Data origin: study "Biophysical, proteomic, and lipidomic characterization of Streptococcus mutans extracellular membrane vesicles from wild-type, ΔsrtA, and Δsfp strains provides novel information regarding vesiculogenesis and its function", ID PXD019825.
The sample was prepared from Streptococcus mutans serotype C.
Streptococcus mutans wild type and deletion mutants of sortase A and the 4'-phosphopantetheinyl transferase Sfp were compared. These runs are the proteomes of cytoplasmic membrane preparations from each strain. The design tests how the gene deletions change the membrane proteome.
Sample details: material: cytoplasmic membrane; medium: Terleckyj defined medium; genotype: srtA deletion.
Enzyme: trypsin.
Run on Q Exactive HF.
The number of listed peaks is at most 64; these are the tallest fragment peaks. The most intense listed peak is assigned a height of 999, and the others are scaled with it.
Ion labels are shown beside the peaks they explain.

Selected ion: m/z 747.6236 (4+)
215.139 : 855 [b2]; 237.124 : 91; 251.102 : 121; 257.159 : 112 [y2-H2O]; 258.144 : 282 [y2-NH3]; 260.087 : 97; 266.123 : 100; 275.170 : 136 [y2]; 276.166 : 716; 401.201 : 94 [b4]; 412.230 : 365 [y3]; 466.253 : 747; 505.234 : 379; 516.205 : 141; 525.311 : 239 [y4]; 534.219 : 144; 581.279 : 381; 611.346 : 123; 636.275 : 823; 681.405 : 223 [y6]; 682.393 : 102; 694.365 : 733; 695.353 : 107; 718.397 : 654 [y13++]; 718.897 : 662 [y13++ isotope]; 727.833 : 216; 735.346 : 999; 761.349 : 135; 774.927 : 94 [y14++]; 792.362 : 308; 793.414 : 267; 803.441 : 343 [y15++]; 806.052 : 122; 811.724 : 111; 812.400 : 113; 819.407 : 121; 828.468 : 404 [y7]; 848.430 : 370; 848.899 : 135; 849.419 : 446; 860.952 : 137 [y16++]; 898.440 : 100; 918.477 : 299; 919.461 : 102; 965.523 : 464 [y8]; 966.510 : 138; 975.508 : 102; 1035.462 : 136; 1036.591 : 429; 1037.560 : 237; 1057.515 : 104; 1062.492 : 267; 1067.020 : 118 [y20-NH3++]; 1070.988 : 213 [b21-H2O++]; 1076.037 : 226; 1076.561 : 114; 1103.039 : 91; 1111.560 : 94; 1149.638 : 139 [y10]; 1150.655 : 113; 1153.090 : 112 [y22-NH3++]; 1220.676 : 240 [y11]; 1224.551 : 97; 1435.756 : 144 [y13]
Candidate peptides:
1. TIADYTTASNNNDGISQALAHFGVIHQK at M+1 (0.55)
2. TIADYTTASNNN(+0.98)DGISQALAHFGVIHQK (0.25)
3. TIADYTTASN(+0.98)NNDGISQALAHFGVIHQK (0.05)
From protein: Cof-type HAD-IIB family hydrolase (IGS65_009300, A0AAX1K2T0)
Protein's organism: Streptococcus mutans
Measured neutral mass: 2986.465 Da (M+1 peak)